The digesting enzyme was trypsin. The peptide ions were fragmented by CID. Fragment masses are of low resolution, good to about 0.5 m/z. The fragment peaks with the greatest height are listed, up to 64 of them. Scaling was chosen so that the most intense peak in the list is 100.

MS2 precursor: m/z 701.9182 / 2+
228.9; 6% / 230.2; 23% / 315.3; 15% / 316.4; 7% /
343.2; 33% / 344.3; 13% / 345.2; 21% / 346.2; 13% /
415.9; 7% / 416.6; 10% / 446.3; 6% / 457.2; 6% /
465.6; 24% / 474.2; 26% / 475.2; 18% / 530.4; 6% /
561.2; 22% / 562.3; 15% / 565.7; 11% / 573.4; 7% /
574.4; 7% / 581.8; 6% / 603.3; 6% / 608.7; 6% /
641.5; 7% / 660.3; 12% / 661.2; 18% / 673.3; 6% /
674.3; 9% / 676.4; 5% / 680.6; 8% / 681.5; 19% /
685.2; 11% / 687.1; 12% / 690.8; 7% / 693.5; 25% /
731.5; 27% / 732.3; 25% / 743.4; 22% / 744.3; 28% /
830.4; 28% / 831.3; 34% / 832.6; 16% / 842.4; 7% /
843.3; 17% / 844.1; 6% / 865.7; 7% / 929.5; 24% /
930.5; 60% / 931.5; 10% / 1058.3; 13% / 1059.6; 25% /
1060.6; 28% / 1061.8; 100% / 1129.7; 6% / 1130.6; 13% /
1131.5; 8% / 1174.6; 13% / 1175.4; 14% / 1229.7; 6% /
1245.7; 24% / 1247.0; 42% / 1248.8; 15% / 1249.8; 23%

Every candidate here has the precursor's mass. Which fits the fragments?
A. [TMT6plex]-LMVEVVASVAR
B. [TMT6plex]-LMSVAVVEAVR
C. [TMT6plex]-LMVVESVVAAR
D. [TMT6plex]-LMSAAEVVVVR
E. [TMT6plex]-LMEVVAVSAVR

B, i.e. [TMT6plex]-LMSVAVVEAVR. b and y ions matched to peaks: 11 for A, 16 for B, 11 for C, 11 for D and 10 for E.

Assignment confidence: high, 99%
Annotation: 343.2 is b1, 830.4 is b6, 1060.6 is y10, 731.5 is b5, 474.2 is y4 or b2, 929.5 is y9 or b7, 743.4 is y7, 561.2 is b3, 345.2 is y3, 315.3 is a1, 660.3 is b4, 573.4 is y5, 842.4 is y8, 446.3 is a2, 1129.7 is b9